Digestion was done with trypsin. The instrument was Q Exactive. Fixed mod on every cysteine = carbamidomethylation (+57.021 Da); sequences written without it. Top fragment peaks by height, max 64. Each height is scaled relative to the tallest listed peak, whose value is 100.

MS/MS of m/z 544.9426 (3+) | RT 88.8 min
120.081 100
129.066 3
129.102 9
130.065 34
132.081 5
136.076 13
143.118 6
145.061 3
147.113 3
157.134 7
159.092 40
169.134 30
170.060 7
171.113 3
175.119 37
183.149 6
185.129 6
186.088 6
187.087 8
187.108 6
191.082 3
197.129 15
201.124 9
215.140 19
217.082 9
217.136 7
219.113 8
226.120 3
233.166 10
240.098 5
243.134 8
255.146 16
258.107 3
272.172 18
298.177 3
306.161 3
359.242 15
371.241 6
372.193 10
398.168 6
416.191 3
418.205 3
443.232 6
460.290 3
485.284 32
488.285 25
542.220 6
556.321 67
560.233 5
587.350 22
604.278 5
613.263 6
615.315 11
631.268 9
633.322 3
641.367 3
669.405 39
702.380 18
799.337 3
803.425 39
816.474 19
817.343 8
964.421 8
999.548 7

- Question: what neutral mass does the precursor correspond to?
  M = (m/z − 1.00728) × 3 = 1631.806 Da.

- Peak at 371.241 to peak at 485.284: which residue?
  The gap comes to 114.043. The residue that fits is asparagine (N), residue mass 114.043.

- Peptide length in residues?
  The peptide has 15 residues.

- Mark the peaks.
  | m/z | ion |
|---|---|
| 175.119 | y1 |
| 272.172 | y2 |
| 371.241 | y3 |
| 485.284 | y4 |
| 556.321 | y5 |
| 669.405 | y6 |
| 816.474 | y7 |
| 145.061 | b2 |
| 560.233 | b6 |
| 631.268 | b7 |
| 817.343 | b8 |
| 964.421 | b9 |
| 255.146 | y2-NH3 |
| 542.220 | b6-H2O |
| 613.263 | b7-H2O |
| 799.337 | b8-H2O |
| 157.134 | IA-CO internal |
| 169.134 | VP-CO internal |
| 185.129 | IA internal |
| 186.088 | AN internal |
| 197.129 | VP internal |
| 217.082 | SE internal |
| 240.098 | EQ-H2O internal |
| 258.107 | EQ internal |
| 120.081 | imm. F |
| 159.092 | imm. W |

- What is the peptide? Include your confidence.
  SGSEQAAWFIANVPR
P(correct): 0.99

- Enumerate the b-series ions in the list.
  b2, b6, b7, b8 and b9.

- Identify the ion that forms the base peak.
  Assignment for m/z 120.081: imm. F, i.e. the immonium ion of phenylalanine.